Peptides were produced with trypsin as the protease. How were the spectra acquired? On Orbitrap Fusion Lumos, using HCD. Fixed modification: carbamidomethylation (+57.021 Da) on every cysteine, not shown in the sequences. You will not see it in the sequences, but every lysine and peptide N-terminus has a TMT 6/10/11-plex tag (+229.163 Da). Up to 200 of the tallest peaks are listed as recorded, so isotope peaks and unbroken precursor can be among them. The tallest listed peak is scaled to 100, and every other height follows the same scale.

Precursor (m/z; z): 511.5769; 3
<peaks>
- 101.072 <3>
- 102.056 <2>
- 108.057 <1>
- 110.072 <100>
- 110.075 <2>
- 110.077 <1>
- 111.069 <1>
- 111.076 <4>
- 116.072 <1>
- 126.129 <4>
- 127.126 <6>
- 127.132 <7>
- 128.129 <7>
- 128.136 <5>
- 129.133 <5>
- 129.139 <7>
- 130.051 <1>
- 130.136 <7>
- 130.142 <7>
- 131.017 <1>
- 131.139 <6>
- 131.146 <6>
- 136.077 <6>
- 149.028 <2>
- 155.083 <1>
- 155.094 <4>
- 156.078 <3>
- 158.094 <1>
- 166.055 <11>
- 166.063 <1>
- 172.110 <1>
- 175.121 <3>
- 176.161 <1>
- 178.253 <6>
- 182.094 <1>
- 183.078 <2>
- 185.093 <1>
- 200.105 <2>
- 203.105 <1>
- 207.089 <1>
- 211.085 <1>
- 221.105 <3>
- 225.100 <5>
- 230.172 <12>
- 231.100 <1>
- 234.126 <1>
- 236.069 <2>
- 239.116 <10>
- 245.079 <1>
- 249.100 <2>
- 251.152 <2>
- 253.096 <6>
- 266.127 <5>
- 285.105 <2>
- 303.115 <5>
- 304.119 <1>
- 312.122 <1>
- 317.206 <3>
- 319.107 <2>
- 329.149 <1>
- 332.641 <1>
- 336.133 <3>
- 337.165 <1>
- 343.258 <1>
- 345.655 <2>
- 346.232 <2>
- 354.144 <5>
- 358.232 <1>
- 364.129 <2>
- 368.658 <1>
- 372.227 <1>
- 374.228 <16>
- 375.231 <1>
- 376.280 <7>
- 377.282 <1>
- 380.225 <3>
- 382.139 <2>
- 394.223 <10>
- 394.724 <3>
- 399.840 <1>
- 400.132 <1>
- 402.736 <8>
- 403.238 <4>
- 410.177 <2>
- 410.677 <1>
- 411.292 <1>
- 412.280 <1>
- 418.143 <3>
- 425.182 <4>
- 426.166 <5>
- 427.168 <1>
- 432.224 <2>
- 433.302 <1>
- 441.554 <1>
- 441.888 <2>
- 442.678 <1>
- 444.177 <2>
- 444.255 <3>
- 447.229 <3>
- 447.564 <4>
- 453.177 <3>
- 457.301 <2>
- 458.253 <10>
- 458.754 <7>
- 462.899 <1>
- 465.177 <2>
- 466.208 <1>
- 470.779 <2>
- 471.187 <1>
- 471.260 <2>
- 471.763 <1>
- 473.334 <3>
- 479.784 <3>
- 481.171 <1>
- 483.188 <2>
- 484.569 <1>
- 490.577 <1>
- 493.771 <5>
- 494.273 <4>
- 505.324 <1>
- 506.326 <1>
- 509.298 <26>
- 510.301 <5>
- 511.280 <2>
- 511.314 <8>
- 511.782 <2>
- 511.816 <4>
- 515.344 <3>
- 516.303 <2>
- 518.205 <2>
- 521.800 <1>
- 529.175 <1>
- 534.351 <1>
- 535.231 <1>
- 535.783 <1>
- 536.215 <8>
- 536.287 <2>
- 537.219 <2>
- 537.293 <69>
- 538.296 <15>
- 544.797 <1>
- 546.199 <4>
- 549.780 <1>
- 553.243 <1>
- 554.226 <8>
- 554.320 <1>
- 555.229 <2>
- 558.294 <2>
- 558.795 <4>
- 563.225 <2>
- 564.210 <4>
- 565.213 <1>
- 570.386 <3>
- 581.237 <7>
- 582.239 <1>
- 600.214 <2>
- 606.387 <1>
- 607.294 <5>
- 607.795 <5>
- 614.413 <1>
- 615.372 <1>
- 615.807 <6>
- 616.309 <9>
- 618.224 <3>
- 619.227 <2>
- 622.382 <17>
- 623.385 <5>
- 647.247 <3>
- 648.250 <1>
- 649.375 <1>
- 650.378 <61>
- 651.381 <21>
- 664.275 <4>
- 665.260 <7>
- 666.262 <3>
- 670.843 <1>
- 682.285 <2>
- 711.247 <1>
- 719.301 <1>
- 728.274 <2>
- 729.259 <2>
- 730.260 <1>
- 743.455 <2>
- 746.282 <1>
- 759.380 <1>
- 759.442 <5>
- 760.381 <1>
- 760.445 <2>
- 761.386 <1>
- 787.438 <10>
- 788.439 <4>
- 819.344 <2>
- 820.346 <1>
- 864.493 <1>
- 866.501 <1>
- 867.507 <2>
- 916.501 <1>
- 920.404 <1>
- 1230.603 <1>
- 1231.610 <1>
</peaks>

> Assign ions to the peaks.
166.055 → y(1) +M[+15.9949]
303.115 → y(2) +H
418.143 → y(3) +D
618.224 → y(5) +AE
746.282 → y(6) +Q
317.206 → b(1) +S
374.228 → b(2) +G
537.293 → b(3) +Y
650.378 → b(4) +L
787.438 → b(5) +H
394.223 → b(5)^2
458.253 → b(6)^2 +Q
493.771 → b(7)^2 +A
558.294 → b(8)^2 +E
1230.603 → b(9) +D
615.807 → b(9)^2
239.116 → y(2)-64
285.105 → y(2)-18
354.144 → y(3)-64
400.132 → y(3)-18
483.188 → y(4)-64
529.175 → y(4)-18
554.226 → y(5)-64
600.214 → y(5)-18
682.285 → y(6)-64
728.274 → y(6)-18
729.259 → y(6)-17
819.344 → y(7)-64
549.780 → b(8)-17^2
607.294 → b(9)-17^2
346.232 → a(2)
509.298 → a(3)
622.382 → a(4)
759.442 → a(5)
172.110 → internal QA-28
200.105 → internal QA
225.100 → internal DH-28
245.079 → internal ED
251.152 → internal LH
253.096 → internal DH
266.127 → internal HQ
329.149 → internal QAE
337.165 → internal HQA
364.129 → internal EDH-18
382.139 → internal EDH
444.177 → internal QAED
453.177 → internal AEDH
466.208 → internal HQAE
101.072 → imm Q
102.056 → imm E
110.072 → imm H
136.077 → imm Y
230.172 → intact tag
126.129 → reporter ion
127.126 → reporter ion
127.132 → reporter ion
128.129 → reporter ion
128.136 → reporter ion
129.133 → reporter ion
129.139 → reporter ion
130.136 → reporter ion
130.142 → reporter ion
131.139 → reporter ion
131.146 → reporter ion
304.119 → y(2) isotope
375.231 → b(2) isotope
394.724 → b(5)^2 isotope
458.754 → b(6)^2 isotope
494.273 → b(7)^2 isotope
510.301 → a(3) isotope
538.296 → b(3) isotope
555.229 → y(5)-64 isotope
607.795 → b(9)-17^2 isotope
616.309 → b(9)^2 isotope
619.227 → y(5) isotope
623.385 → a(4) isotope
651.381 → b(4) isotope
730.260 → y(6)-17 isotope
760.445 → a(5) isotope
788.439 → b(5) isotope
820.346 → y(7)-64 isotope
1231.610 → b(9) isotope

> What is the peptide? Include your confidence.
SGYLHQAEDHM[+15.9949]
Assignment confidence: near certain, 98%

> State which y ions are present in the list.
y1, y2, y3, y5 and y6.